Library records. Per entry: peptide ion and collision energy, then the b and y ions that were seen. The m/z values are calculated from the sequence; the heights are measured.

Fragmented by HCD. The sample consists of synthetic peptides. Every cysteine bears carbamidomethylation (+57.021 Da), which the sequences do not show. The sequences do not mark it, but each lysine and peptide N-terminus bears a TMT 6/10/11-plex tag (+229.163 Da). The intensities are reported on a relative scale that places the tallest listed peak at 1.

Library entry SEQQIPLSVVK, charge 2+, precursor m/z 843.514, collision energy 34
317.202,0.090 b1;
376.276,0.450 y1;
446.245,0.200 b2;
475.344,0.250 y2;
574.303,0.210 b3;
574.413,0.100 y3;
661.445,0.170 y4;
702.362,0.790 b4;
774.529,0.040 y5;
815.446,0.800 b5;
871.581,1.000 y6;
912.499,0.020 b6;
984.665,0.090 y7;
1025.583,0.050 b7;
1211.683,0.030 b9;
1240.783,0.020 y9;
1310.752,0.040 b10

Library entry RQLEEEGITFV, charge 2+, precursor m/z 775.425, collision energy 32
118.086,0.010 y1;
265.155,0.280 y2;
366.202,0.060 y3;
386.271,0.040 b1;
443.253,0.100 b5^2+;
507.775,0.210 b6^2+;
514.330,0.010 b2;
536.285,0.440 b7^2+;
592.827,0.540 b8^2+;
627.414,0.020 b3;
643.351,1.000 b9^2+;
716.885,0.320 b10^2+;
756.457,0.060 b4;
885.499,0.050 b5;
1014.542,0.060 b6;
1071.563,0.140 b7;
1184.647,0.200 b8;
1285.695,0.130 b9;
1432.763,0.010 b10

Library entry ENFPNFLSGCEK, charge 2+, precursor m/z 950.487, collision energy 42
359.213,0.620 b1;
376.276,0.410 y1;
473.256,1.000 b2;
505.318,0.100 y2;
620.324,0.430 b3;
665.349,0.120 y3;
717.377,0.040 b4;
722.370,0.210 y4;
809.402,0.350 y5;
831.420,0.190 b5;
922.487,0.100 y6;
978.488,0.090 b6;
1069.555,0.060 y7;
1183.598,0.040 y8;
1280.651,0.130 y9

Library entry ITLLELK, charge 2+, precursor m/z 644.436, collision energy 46
343.254,1.000 b1;
376.276,0.710 y1;
444.302,1.000 b2;
489.360,0.470 y2;
557.386,0.610 b3;
618.402,0.240 y3;
670.470,0.320 b4;
731.486,0.180 y4;
799.513,0.290 b5;
844.570,0.070 y5;
912.597,0.030 b6;
945.618,0.110 y6

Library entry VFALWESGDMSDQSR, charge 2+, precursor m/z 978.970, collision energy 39
175.119,0.490 y1;
262.151,0.130 y2;
329.239,0.940 b1;
390.210,0.920 y3;
476.307,0.850 b2;
505.237,0.040 y4;
547.344,1.000 b3;
592.269,0.050 y5;
660.428,0.570 b4;
723.309,0.700 y6;
838.336,0.050 y7;
846.508,0.170 b5;
895.357,0.070 y8;
975.550,0.120 b6;
982.389,0.260 y9;
1062.582,0.050 b7;
1111.432,0.110 y10;
1119.604,0.030 b8;
1234.631,0.100 b9;
1297.511,0.150 y11;
1410.595,0.080 y12;
1481.633,0.070 y13;
1628.701,0.070 y14;
1782.821,0.030 b14